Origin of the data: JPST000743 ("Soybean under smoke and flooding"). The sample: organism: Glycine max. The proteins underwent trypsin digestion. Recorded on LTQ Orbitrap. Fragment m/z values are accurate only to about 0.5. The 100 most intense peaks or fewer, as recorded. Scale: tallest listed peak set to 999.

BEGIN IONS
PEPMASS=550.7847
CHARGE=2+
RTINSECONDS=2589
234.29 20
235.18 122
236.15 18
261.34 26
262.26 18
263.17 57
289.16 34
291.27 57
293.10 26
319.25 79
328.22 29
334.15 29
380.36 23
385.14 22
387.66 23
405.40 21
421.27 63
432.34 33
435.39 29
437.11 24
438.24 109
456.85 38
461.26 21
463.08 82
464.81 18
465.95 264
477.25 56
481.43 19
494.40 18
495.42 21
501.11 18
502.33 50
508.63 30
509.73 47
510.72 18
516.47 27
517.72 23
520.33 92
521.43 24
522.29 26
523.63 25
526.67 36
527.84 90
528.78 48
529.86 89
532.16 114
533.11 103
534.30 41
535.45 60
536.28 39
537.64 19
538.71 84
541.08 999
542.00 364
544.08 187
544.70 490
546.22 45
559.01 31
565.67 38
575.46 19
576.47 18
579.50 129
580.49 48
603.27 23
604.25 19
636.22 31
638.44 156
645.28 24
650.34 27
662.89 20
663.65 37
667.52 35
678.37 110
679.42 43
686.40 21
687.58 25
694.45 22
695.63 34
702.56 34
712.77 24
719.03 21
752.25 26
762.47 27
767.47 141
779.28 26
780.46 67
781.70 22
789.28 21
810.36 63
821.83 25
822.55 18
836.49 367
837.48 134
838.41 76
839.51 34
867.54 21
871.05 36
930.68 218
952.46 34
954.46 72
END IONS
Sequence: GLYESLFGSK
Probability correct: 0.99
Molecular formula: C51H77N11O16 | Calculated mass: 1099.5550 Da | Precursor error: -0.1 ppm | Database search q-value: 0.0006 | Order taken from the database: G1-L2, S5-L6
Fragment annotation: [(465.95, "y8++"), (930.68, "y8+"), (638.44, "y6+"), (767.47, "y7+"), (438.24, "y4+"), (954.46, "b9+"), (421.27, "y4-NH3+"), (810.36, "b7+"), (291.27, "y3+"), (334.15, "b3+"), (867.54, "b8+")]